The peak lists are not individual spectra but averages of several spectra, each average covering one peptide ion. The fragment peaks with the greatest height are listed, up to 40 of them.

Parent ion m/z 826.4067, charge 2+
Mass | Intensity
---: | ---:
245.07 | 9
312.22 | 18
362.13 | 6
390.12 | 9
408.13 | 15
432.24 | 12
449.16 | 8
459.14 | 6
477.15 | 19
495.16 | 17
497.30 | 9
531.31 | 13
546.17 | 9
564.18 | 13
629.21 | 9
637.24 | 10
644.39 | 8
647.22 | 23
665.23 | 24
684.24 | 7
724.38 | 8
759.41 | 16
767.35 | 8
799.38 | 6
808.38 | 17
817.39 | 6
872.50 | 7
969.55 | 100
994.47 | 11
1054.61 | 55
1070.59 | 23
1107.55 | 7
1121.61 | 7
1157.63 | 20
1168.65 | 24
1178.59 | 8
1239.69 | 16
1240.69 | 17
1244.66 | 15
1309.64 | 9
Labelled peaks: 969.55 is y9 | 665.23 is b6-H2O | 1070.59 is y10 | 1157.63 is y11 | 477.15 is b4-H2O | 495.16 is b4 | 759.41 is y7 | 1244.66 is y12 | 408.13 is b3 | 531.31 is y5 | 564.18 is b5-H2O | 432.24 is y4 | 245.07 is b2 | 390.12 is b3-H2O | 644.39 is y6 | 872.50 is y8 | 817.39 is parent-H2O^2
Rank 1: EDYSSTPIDIVADVK, 99%
Mods: none; Calculated mass: 1650.7988 Da; Matched intensity: 52%; Cleavages seen: 10 of 14; Residues the ladder does not order: E1-D2, A12-K15

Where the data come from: Sample species: Zea mays. Fragmentation: CID.